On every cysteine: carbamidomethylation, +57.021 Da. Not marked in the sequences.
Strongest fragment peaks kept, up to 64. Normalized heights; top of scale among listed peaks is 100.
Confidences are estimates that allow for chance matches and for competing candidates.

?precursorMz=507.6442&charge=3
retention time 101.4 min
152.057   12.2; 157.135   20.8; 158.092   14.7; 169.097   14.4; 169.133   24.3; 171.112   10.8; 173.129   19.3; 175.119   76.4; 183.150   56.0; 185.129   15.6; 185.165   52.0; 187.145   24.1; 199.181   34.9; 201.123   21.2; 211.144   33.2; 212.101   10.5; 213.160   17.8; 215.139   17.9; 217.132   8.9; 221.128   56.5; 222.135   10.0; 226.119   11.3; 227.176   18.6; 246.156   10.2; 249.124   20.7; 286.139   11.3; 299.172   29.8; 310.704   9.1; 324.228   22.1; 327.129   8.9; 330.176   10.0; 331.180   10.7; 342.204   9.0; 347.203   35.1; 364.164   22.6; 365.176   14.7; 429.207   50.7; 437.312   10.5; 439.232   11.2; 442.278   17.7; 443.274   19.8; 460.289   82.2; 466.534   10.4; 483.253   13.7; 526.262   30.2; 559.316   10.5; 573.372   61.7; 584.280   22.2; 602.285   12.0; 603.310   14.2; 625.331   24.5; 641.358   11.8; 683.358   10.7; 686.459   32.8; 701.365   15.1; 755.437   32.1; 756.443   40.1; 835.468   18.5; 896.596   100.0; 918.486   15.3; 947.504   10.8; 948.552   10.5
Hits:
* AKDNPVPLLIITAR	secure
PTMs: none
Elemental formula: C69H121N19O19
Precursor mass error: +1.4 ppm
Intensity explained: 42%
Backbone bonds with an ion: 9 of 13
Protein match: Two component transcriptional regulator, winged helix family (Tn6048) (mmfR, Q1LDD6)
Protein positions: 68-81
Species: Cupriavidus metallidurans
Residues the ladder does not order: A1-N4, P7-L8
Assigned peaks: 158.092 is y1-NH3, 175.119 is y1, 222.135 is y4-NH3++, 246.156 is y2, 324.228 is internal PLL, 327.129 is internal DNP, 330.176 is y3-NH3, 347.203 is y3, 429.207 is b4, 437.312 is internal PLLI, 442.278 is y4-H2O, 460.289 is y4, 526.262 is b5, 573.372 is y5, 625.331 is b6, 686.459 is y6, 835.468 is b8, 896.596 is y8, 948.552 is b9

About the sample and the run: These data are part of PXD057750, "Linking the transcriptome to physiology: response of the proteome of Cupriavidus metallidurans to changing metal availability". Derived from Cupriavidus metallidurans CH34. Recorded for this sample: medium: Tris-buffered mineral salt medium with sodium gluconate. Proteolytic enzyme: trypsin. Mass spectrometer Orbitrap Exploris 480, fragmentation HCD.